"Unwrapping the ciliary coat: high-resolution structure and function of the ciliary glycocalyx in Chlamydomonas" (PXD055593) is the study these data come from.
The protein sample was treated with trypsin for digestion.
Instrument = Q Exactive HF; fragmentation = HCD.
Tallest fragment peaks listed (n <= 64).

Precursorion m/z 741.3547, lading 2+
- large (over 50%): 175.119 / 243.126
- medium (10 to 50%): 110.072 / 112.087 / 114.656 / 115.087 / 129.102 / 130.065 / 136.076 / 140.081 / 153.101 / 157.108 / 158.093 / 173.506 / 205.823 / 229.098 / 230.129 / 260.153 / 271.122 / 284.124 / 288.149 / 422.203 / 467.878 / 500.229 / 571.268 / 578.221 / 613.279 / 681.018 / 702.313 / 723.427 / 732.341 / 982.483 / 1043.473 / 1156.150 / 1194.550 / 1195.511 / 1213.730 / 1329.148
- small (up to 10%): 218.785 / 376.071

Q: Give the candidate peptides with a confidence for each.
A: RMPDAMINNYTR 99%

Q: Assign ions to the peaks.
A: 112.09: imm. R-NH3, 136.08: imm. Y, 157.11: y1-H2O, 158.09: y1-NH3, 175.12: y1, 260.15: a2, 271.12: b2-NH3, 284.12: int(PDA), 288.15: b2, 422.20: y3-NH3, 500.23: b4, 571.27: b5, 702.31: b6, 732.34: precursor-H2O^2, 982.48: y8, 1043.47: b9, 1194.55: y10

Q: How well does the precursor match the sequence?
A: Calculated m/z 741.3530 implies an error of +2.3 ppm.

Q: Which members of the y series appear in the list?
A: y1, y8 and y10.

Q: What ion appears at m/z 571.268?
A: The peak at m/z 571.268 comes from b5, that is, the first 5 residues (RMPDA), charge 1+.

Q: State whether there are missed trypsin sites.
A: The number of missed sites is 1: after R1.